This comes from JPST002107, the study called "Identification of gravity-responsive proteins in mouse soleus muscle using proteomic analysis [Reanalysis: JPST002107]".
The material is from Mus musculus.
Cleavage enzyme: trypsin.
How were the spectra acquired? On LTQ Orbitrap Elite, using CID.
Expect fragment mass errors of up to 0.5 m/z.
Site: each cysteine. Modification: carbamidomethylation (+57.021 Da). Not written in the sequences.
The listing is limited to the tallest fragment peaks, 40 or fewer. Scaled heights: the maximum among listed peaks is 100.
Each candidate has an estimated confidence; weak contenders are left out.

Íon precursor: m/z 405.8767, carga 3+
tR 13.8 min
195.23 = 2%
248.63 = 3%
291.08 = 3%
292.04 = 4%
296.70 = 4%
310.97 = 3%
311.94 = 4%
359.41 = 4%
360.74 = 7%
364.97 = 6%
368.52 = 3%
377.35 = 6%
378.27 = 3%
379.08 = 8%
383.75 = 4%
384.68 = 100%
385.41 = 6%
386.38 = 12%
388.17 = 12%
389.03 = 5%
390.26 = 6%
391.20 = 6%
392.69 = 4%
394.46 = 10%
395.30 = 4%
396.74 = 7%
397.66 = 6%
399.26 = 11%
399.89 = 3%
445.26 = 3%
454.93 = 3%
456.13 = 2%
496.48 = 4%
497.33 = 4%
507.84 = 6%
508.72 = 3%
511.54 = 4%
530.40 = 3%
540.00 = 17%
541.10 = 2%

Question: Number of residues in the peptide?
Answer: 10 amino acid residues.

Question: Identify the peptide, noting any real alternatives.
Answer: HGIHM[Oxidation]QHIAR (0.99)

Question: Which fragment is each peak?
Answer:
mz,ion
386.38,y6++
540.00,y9++
195.23,b2
445.26,b4